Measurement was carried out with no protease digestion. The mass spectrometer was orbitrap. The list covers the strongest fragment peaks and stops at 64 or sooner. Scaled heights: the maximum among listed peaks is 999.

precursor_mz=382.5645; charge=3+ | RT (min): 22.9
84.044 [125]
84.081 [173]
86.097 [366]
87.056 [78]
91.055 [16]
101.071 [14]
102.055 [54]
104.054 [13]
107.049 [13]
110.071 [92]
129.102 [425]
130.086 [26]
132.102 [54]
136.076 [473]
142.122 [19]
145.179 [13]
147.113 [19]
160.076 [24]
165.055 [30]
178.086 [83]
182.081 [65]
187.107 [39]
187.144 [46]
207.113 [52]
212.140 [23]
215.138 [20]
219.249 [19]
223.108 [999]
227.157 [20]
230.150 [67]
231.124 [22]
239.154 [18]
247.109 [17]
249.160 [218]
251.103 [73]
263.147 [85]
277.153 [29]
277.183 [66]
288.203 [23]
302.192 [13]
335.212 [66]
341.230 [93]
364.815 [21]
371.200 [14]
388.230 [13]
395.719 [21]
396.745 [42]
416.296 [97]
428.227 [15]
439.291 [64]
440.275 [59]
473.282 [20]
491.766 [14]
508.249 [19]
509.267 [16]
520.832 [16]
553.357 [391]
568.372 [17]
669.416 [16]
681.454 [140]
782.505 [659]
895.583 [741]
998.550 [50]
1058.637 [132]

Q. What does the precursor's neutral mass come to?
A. The m/z less the proton mass (1.00728), all multiplied by 3, is 1144.672 Da.

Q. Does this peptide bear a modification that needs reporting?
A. None to report.

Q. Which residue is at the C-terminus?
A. Leucine or isoleucine, i.e. L/I.

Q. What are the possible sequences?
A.
- SYLTKHKRI (99%)

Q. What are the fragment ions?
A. imm. K-17 at 84.081, imm. L/I at 86.097, imm. H at 110.071, y1 at 132.102, imm. Y at 136.076, internal-LT-28 at 187.144, internal-TK-18 at 212.140, internal-LT at 215.138, a2 at 223.108, internal-TK at 230.150, internal-YL-28 at 249.160, b2 at 251.103, internal-YL at 277.153, y4(2+) at 277.183, y2 at 288.203, y5(2+) at 341.230, y3 at 416.296, y7-18(2+) at 439.291, y4 at 553.357, y5 at 681.454, y6 at 782.505, y7 at 895.583, y8 at 1058.637

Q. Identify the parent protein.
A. Zinc finger protein 267 (ZNF267, Q14586), residues 421 to 429 (not unique: other genes encoding it, 1).